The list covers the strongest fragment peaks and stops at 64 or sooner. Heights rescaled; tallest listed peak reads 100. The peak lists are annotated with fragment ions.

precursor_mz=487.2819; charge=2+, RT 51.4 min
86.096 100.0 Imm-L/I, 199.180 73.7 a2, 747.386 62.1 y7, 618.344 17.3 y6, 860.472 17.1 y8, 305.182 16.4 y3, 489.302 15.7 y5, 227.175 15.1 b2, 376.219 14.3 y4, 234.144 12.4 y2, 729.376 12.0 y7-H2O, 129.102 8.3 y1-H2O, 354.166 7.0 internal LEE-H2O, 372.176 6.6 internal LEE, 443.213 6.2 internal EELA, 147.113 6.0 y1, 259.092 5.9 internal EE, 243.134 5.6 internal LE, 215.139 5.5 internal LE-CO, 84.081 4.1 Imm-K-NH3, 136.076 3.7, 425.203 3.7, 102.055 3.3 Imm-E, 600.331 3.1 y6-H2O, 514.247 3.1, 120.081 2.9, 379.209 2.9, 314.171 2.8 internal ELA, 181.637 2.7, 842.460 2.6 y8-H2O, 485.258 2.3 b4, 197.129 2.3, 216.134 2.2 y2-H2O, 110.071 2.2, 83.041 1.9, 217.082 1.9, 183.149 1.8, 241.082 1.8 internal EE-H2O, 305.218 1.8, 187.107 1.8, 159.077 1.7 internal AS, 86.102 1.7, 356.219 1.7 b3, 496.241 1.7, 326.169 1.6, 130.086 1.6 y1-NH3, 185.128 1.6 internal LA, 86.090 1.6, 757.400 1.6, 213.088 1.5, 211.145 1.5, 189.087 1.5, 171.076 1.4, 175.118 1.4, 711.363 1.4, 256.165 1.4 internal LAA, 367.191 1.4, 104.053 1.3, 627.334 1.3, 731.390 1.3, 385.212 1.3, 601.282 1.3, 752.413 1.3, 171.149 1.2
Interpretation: LLEELAASK, 0.99
Precursor error: +0.1 ppm
Cleavages seen: 8 of 8
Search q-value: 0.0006
Measured neutral mass: 972.549 Da

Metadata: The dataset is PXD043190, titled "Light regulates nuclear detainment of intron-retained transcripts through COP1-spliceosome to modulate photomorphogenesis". The sample comes from Arabidopsis thaliana. Recorded for this sample: genotype: DCS2 overexpression (YFP tag); treatment: immunoprecipitation bait DCS2 (YFP tag). Enzyme used for proteolysis: trypsin. Acquired on Orbitrap Fusion with HCD.